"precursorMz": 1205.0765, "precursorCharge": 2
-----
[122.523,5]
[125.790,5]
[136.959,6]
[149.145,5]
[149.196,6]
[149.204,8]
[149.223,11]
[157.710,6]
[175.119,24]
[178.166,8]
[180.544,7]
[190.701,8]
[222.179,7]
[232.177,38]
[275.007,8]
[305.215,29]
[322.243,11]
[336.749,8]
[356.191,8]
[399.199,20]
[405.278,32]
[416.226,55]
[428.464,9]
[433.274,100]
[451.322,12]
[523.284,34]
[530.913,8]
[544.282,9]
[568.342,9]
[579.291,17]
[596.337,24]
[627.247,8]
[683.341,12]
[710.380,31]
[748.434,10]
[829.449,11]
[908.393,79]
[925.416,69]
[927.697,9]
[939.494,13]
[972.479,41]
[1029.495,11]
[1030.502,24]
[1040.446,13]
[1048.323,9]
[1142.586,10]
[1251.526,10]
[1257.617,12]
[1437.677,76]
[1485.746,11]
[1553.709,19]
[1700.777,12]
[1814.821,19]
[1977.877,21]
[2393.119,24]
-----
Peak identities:
m/z 175.119: y1
m/z 305.215: cleaved tag
m/z 399.199: y4-NH3
m/z 405.278: a1
m/z 416.226: y4
m/z 433.274: b1
m/z 568.342: a2
m/z 579.291: y5
m/z 596.337: b2
m/z 710.380: b3
m/z 908.393: y7-NH3
m/z 925.416: y7
m/z 972.479: b5
m/z 1029.495: b6
m/z 1040.446: y8
m/z 1142.586: b7
m/z 1437.677: y12
Call: [TMTpro]-QYNFDGLNLDW[Dioxidation]QYPGSR (0.90)
Calculated monoisotopic mass: 2408.1358 Da
Precursor mass error: +1.1 ppm
Share of listed intensity explained: 59%
Bond coverage: 11 of 16
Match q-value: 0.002
Observed mass: 2408.138 Da
Stretches of unproven order: F4-D5, N8-L9, W11-Q12, P14-S16

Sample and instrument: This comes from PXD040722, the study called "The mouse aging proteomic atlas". The sample was obtained from Mus musculus. The digest was prepared with trypsin. Instrument = Orbitrap Fusion Lumos.